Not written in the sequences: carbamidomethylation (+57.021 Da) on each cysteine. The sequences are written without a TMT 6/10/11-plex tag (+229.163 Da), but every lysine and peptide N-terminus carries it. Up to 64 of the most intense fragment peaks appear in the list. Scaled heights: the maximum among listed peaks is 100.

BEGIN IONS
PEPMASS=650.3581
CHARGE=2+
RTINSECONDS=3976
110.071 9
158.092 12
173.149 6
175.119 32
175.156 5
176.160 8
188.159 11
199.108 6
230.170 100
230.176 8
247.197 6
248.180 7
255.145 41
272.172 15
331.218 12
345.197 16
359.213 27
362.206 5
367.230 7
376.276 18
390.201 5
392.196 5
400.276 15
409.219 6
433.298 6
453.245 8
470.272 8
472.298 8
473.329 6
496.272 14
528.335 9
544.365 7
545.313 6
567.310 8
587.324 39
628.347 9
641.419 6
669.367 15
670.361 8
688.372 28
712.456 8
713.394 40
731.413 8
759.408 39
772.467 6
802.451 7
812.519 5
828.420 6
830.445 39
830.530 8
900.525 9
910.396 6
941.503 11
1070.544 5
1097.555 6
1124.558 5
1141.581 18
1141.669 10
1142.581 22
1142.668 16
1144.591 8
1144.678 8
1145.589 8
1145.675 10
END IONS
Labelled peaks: 230.170 -> tag ion, 255.145 -> y2-NH3, 713.394 -> y7, 587.324 -> b3, 759.408 -> b5, 830.445 -> b6, 175.119 -> y1, 688.372 -> b4, 359.213 -> b1, 272.172 -> y2, 331.218 -> a1, 158.092 -> y1-NH3, 941.503 -> y9, 670.361 -> b4-H2O, 731.413 -> a5, 453.245 -> y4-NH3, 470.272 -> y4, 472.298 -> b2, 802.451 -> a6, 199.108 -> internal-PT, 828.420 -> y8
Possible sequences:
1. ELDTAAPTPR: high, 99%
Modified residues: only the fixed ones; Elemental formula: C53[13C]4H95N14[15N]O19; Calculated monoisotopic mass: 1298.7033 Da; Intensity explained: 56%; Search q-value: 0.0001

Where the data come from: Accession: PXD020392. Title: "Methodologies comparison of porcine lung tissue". This one is from Sus scrofa domesticus. Experimental condition: material: lung tissue; tmt mix: control and hydrogen sulfide inhalation lung samples; fraction: fraction 4. The proteins had been digested by trypsin. Tandem mass spectra were obtained on Orbitrap Fusion Lumos by means of HCD fragmentation.